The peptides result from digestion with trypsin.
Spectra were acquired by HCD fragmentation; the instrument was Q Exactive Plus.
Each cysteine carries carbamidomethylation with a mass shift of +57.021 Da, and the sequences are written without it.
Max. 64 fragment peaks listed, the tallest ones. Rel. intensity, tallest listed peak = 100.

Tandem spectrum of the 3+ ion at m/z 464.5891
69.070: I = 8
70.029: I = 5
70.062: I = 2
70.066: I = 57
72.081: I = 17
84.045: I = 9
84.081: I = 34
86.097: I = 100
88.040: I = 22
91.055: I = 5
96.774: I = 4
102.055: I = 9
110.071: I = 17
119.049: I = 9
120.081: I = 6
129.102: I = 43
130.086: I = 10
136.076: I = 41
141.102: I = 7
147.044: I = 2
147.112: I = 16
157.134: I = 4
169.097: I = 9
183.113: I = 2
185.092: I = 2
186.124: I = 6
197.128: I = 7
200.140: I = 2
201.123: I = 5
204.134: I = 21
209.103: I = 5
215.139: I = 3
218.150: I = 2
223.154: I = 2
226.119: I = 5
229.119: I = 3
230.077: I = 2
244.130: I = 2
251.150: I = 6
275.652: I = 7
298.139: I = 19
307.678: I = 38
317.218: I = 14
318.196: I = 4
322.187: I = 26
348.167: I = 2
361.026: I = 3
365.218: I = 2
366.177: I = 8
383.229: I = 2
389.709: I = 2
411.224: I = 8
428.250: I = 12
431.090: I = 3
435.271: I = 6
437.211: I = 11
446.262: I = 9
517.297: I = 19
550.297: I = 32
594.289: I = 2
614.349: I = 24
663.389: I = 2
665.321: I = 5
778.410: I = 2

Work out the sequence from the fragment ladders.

With a charge of 3+, the precursor at m/z 464.5891 amounts to 1390.745 Da as a neutral molecule.

y series, C-terminal residue first, counted from water plus a proton (19.018):
y1 147.112: +128.094 = K
y2 204.134: +57.022 = G
y3 317.218: +113.084 = L/I
y4 446.262: +129.044 = E
y5 517.297: +71.035 = A
y6 614.349: +97.052 = P
Final y -> MH+: 777.40 = a gap, left open

The b series goes from the N-terminus, and its starting value is a proton (1.007):
b ion 322.187: +321.180 = a gap, left open
b ion 435.271: +113.084 = L/I
b ion 550.297: +115.026 = D
b ion 778.410: +228.113 = a gap that fits D + L/I, or E + V, or M + P (order open)

Result: <gap 321.180>LD<gap 228.113>PAELGK, incomplete where a mass is shown. Leu and Ile weigh the same, so both are written L.

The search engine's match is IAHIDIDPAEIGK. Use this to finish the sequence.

Gap 321.180 -> IAH (321.180)
Gap 228.113 -> ID (228.111)
The whole peptide comes to 1390.746 Da, against 1390.745 measured.

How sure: 0.99
Labelled peaks: Imm-P (70.066); Imm-E-18 (84.045); Imm-K-17 (84.081); Imm-L/I (86.097); Imm-D (88.040); Imm-E (102.055); Imm-H (110.071); y1-18 (129.102); y1-17 (130.086); internal-PA-28 (141.102); y1 (147.112); a2 (157.134); internal-PA (169.097); y2-18 (186.124); internal-ID-28 (201.123); y2 (204.134); internal-AH (209.103); internal-HI-28 (223.154); internal-ID (229.119); internal-HI (251.150); b5^2 (275.652); internal-PAE (298.139); y6^2 (307.678); y3 (317.218); b3 (322.187); internal-HID (366.177); b7^2 (389.709); internal-PAEI (411.224); y4-18 (428.250); b4 (435.271); internal-AHID (437.211); y4 (446.262); y5 (517.297); b5 (550.297); y6 (614.349); b7 (778.410)